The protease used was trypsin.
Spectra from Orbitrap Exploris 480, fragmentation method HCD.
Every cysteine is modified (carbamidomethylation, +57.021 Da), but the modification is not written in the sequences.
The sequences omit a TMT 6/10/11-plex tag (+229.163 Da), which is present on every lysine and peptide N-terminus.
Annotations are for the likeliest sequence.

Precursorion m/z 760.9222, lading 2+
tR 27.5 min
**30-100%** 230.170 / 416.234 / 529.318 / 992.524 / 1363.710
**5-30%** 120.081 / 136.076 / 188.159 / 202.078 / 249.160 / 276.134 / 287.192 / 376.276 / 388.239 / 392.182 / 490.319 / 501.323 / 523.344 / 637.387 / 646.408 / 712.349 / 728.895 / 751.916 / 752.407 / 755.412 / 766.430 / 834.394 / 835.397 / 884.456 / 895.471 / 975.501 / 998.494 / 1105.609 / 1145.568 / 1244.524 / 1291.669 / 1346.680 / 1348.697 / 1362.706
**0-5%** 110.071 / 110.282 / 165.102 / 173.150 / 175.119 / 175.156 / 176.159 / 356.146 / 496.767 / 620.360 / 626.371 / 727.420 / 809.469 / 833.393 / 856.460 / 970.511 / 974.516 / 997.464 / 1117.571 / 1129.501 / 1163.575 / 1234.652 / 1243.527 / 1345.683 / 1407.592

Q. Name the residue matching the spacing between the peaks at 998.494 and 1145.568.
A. The residue mass of phenylalanine (F) is 147.068, which matches the gap of 147.074.

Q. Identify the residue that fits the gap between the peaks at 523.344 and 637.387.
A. gap=114.043; residue=asparagine (N); residue mass=114.043

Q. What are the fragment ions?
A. {"992.52": "y6", "416.23": "b2", "529.32": "b3", "230.17": "intact tag", "376.28": "y1", "501.32": "a3", "637.39": "y3", "766.43": "y4", "388.24": "a2", "523.34": "y2", "1105.61": "y7", "998.49": "b7", "884.46": "b6", "120.08": "F immonium", "755.41": "b5", "751.92": "parent-18^2", "287.19": "b1", "752.41": "parent-17^2", "895.47": "y5", "1145.57": "b8", "975.50": "y6-17", "496.77": "y6^2", "856.46": "a6", "727.42": "a5", "970.51": "a7", "620.36": "y3-17", "1117.57": "a8", "1234.65": "y8", "626.37": "b4", "974.52": "y6-18", "356.15": "internal PEE"}

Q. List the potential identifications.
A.
* GEIPEENFK (99%)

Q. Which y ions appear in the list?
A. y1, y2, y3, y4, y5, y6, y7 and y8.

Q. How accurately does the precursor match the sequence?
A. The theoretical value, m/z 760.9217, yields a relative error of +0.7 ppm.